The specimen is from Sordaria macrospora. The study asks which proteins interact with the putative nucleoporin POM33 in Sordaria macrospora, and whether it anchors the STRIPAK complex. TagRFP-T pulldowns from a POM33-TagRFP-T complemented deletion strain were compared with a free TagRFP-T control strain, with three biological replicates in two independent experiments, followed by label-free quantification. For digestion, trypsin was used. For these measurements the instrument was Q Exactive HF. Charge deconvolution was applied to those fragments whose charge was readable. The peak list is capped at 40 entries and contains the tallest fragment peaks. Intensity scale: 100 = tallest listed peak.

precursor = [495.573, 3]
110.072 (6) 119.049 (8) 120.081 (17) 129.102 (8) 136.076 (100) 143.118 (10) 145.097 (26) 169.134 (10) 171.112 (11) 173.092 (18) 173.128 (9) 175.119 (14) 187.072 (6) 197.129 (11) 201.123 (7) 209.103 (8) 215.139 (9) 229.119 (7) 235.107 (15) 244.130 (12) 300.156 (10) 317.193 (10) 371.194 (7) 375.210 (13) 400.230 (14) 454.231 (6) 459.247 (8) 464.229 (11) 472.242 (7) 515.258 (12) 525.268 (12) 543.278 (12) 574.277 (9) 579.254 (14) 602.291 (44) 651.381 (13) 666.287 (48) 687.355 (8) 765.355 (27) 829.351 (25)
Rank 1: TAAVEALYSDM(ox)AAR
Conf.: very high
Modifications: oxidation on M11; Bonds covered: 10 of 13; Protein match: 60S ribosomal protein L20 (SMACR_04642, A0A8S8ZD50); Location: 74-87; Organism: Sordaria macrospora; Observed mass: 1483.697 Da
Marked peaks: 175.119 [y1+ +R] | 317.193 [y3+ +AA] | 464.229 [y4+ +M(ox)] | 579.254 [y5+ +D] | 666.287 [y6+ +S] | 829.351 [y7+ +Y] | 173.092 [b2+ +TA] | 244.130 [b3+ +A] | 472.242 [b5+ +VE] | 543.278 [b6+ +A] | 400.230 [y4-CH4SO+] | 515.258 [y5-CH4SO+] | 602.291 [y6-CH4SO+] | 765.355 [y7-CH4SO+] | 454.231 [b5-H2O+] | 525.268 [b6-H2O+] | 145.097 [a2+] | 143.118 [internal AV-CO] | 171.112 [internal AV] | 201.123 [internal VE-CO] | 229.119 [internal VE] | 300.156 [internal AVE] | 371.194 [internal AAVE] | 136.076 [Imm-Y]